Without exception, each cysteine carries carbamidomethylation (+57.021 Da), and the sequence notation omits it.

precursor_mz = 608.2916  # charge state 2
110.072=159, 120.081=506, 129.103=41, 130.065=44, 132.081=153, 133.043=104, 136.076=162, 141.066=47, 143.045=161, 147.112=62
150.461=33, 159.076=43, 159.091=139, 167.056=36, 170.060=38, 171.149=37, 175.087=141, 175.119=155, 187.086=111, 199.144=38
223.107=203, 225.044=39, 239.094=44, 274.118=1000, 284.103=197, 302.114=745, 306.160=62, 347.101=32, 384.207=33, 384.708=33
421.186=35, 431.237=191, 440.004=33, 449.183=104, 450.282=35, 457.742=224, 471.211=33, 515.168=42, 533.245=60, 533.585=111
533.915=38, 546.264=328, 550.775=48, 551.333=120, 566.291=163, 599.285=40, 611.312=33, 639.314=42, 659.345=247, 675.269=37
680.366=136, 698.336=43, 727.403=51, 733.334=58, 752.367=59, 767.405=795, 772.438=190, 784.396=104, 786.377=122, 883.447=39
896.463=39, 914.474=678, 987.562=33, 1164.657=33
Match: DWFSETFRK [99%]
Molecular formula: C57H78N14O16
Calculated mass: 1214.5720 Da
Mass error: -2.8 ppm
Intensity explained: 56%
Cleavages seen: 7 of 8
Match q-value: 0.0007
Measured neutral mass: 1214.569 Da
Explained peaks:
y1 147.112
y3 450.282
y4 551.333
y5 680.366
y6 767.405
y6++ 384.207
y7 914.474
y7++ 457.742
y8++ 550.775
b2 302.114
b3 449.183
y1-H2O 129.103
y7-H2O 896.463
b2-H2O 284.103
a2 274.118
a3 421.186
parent-H2O++ 599.285
F immonium 120.081
W immonium 159.091
y6++ isotope 384.708

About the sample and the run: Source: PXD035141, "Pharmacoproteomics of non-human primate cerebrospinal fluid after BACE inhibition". Sample organism: Macaca mulatta. The sample: material: cerebrospinal fluid. Protease for the digest: trypsin. Instrument: Q Exactive, HCD.